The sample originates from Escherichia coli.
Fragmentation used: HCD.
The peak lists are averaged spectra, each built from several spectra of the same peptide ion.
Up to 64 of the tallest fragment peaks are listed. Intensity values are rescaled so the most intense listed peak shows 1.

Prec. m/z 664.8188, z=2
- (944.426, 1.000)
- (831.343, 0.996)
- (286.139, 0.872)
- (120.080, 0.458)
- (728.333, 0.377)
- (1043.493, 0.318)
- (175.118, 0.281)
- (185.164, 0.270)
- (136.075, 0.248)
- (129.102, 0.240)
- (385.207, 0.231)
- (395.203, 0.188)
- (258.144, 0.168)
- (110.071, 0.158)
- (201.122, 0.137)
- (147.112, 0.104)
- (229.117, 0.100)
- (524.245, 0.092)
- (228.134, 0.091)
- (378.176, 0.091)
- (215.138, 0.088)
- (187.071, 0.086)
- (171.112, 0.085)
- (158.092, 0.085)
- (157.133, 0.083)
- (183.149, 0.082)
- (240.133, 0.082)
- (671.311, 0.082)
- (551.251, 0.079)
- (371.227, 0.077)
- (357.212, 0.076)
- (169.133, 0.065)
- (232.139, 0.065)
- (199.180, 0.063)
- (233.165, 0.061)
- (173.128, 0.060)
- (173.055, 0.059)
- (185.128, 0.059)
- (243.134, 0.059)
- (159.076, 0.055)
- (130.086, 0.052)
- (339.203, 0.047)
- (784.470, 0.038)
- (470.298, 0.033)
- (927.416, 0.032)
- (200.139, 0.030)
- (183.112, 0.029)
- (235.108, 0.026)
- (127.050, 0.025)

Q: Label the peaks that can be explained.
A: 175.118 [y1+], 232.139 [y2+], 395.203 [y3+], 524.245 [y4+], 671.311 [y5+], 728.333 [y6+], 831.343 [y7+], 944.426 [y8+], 1043.493 [y9+], 173.055 [b2+], 286.139 [b3+], 385.207 [b4+], 158.092 [y1-NH3+], 378.176 [y3-NH3+], 258.144 [a3+], 357.212 [a4+], 201.122 [internal DI-CO], 229.117 [internal DI], 120.080 [Imm-F], 136.075 [Imm-Y]

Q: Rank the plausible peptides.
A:
1. GDIVLCGFEYGR (0.99)

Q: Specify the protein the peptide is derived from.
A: Translation initiation factor IF-2 (infB, P0A705), residues 594 to 605.

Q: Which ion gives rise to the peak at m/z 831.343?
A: You are looking at y7+ at m/z 831.343, which corresponds to the last 7 residues (CGFEYGR), charge 1+.